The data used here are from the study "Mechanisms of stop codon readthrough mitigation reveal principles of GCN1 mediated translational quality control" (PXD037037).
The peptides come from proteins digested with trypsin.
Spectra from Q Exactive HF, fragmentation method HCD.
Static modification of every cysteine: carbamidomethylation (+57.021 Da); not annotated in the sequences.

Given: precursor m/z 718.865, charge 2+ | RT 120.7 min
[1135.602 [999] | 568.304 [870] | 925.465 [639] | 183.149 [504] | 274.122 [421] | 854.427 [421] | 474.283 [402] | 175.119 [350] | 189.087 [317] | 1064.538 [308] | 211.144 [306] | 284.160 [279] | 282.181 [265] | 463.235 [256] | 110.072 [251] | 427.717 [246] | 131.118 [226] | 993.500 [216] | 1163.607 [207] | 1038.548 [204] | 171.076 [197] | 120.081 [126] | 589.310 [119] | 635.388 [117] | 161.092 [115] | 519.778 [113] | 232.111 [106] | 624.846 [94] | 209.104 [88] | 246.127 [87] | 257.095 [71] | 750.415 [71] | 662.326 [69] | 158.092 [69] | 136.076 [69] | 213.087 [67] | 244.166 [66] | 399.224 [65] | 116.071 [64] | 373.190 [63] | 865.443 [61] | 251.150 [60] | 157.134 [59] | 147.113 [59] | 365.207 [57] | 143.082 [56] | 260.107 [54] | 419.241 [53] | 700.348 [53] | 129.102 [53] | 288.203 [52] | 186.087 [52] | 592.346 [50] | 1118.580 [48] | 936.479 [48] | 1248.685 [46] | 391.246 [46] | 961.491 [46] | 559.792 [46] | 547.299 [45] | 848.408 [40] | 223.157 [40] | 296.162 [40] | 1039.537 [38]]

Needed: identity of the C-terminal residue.
Arginine, R.

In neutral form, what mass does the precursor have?
1435.715 Da; that is (m/z − 1.00728) times 2.

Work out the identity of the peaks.
ion	m/z
imm(Y)	136.076
y1-NH3+	158.092
y1+	175.119
a2+	246.127
b2+	274.122
y2+	288.203
b3+	373.190
y5+	635.388
y12++	662.326
y6+	750.415
y7-NH3+	848.408
y7+	865.443
y8+	936.479
y9+	993.500
y10+	1064.538
y11+	1163.607

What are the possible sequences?
LCVAGADDLYALR
Chance of being right: 0.99

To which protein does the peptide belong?
Putative metallophosphoesterase F40B5.2 (F40B5.2, Q09320, Caenorhabditis elegans), residues 356 to 368.

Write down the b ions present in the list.
b2 and b3.

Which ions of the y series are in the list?
y1, y2, y5, y6, y7, y8, y9, y10, y11 and y12.

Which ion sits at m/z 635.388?
The m/z 635.388 peak is y5+, meaning the last 5 residues (LYALR), charge 1+.